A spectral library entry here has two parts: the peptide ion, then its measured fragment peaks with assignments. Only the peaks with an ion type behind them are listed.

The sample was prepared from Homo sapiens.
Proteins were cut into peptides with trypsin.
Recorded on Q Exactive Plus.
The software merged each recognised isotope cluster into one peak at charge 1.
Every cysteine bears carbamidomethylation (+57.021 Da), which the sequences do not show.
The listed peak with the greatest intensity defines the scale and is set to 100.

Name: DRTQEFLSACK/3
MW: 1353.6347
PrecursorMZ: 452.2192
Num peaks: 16
101.071 4 Imm-Q
102.055 24 Imm-E
120.081 100 Imm-F
129.102 30 y(1)-H2O
130.087 9 y(1)-NH3
133.043 16 Imm-C(cam)
147.113 9 y(1)
307.143 25 y(2)
315.644 4 b(5)++
378.176 5 y(3)
465.210 68 y(4)
489.230 24 b(8)++
501.239 21 b(4)
578.299 43 y(5)
630.283 71 b(5)
777.345 27 b(6)
Probability: 0.99

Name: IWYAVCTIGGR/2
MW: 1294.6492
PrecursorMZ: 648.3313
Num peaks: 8
136.075 5 Imm-Y
175.119 8 y(1)
272.174 36 a(2)
300.170 34 b(2)
663.321 32 y(6)
762.388 6 y(7)
833.421 32 y(8)
996.493 100 y(9)
Probability: 0.99